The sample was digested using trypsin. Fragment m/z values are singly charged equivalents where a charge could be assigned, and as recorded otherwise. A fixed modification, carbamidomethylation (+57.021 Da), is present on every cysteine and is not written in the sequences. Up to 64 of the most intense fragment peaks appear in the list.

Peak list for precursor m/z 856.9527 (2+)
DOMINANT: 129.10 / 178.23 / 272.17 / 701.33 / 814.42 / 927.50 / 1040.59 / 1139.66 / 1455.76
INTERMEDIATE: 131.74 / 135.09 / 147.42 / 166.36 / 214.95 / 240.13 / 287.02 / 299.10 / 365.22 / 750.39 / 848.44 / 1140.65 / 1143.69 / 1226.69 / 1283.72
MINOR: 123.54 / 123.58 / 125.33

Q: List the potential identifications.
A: EKGDGSVILIYHEPR (high, 99%)

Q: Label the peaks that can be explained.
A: y7 = 927.50, y8 = 1040.59, y13 = 1455.76, y5 = 701.33, y2 = 272.17, y6 = 814.42, y9 = 1139.66, b2-H2O = 240.13, prec-NH3(2+) = 848.44, y11 = 1283.72, y10 = 1226.69